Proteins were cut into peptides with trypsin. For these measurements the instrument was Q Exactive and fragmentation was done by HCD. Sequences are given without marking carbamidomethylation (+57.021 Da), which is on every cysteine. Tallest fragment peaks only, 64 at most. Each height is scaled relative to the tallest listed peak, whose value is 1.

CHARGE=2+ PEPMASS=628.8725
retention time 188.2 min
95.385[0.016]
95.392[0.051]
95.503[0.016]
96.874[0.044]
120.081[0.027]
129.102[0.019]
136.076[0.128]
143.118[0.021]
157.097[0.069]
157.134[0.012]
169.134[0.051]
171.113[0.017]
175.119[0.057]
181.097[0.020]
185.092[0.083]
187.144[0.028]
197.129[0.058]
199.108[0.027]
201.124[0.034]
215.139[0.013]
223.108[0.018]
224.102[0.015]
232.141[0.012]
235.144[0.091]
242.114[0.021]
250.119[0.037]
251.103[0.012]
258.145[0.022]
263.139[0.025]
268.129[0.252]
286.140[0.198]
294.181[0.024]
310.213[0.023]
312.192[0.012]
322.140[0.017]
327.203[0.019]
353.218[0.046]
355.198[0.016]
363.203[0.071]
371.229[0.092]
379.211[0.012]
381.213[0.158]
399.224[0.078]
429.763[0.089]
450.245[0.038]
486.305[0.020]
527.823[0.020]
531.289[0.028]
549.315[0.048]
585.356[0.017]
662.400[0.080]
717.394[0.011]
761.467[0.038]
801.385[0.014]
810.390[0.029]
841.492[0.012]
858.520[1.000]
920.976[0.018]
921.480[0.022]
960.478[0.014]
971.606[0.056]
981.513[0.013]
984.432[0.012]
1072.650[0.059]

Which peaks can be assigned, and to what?
* 120.081 = imm. F
* 143.118 = internal VA-CO
* 157.097 = a2
* 169.134 = internal PV-CO
* 171.113 = internal VA
* 175.119 = y1
* 181.097 = internal PT-H2O
* 185.092 = b2
* 187.144 = internal TL-CO
* 197.129 = internal PV
* 199.108 = internal PT
* 215.139 = internal TL
* 232.141 = y2
* 258.145 = a3
* 268.129 = b3-H2O
* 286.140 = b3
* 294.181 = internal PTL-H2O
* 310.213 = internal LPV
* 312.192 = internal PTL
* 371.229 = a4
* 379.211 = y3
* 381.213 = b4-H2O
* 399.224 = b4
* 429.763 = y8 2+
* 450.245 = y4
* 486.305 = y9 2+
* 527.823 = y10-H2O 2+
* 549.315 = y5
* 585.356 = y11 2+
* 662.400 = y6
* 761.467 = y7
* 841.492 = y8-NH3
* 858.520 = y8
* 971.606 = y9
* 1072.650 = y10

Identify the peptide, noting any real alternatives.
  SPTLPVIVAFGR [99%]

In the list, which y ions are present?
y1, y2, y3, y4, y5, y6, y7, y8, y9, y10 and y11.